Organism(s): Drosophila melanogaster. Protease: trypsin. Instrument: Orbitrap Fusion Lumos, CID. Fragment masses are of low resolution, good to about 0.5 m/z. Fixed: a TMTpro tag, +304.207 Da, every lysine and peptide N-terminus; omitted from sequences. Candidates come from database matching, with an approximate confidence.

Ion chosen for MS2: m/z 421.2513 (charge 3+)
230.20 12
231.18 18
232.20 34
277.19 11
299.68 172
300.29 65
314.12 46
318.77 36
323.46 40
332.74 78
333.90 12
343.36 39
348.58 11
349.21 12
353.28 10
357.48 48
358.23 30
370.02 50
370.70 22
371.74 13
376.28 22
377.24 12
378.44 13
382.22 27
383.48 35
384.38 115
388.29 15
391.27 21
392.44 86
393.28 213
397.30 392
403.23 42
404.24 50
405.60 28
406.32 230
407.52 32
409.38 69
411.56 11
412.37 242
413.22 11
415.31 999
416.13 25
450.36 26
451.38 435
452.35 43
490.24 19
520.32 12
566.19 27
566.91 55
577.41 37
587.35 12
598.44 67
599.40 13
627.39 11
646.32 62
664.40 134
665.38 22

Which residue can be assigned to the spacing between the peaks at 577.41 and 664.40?
With a residue mass of 87.03, serine (S) matches the gap of 86.99.

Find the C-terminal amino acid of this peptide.
Lysine, symbol K.

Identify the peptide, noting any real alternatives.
{"GASGSFK": "almost certain, 99%"}

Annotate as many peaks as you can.
451.38: y1, 598.44: y2, 299.68: y2^2, 577.41: b4, 664.40: b5, 397.30: b6-H2O^2, 406.32: b6^2 or y5-H2O^2, 452.35: y1+i, 599.40: y2+i, 665.38: b5+i

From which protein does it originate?
Histone H1 (His1, P02255), residues 110 to 116; the same sequence is also encoded elsewhere (other genes: 5).

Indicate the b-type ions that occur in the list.
b4 and b5.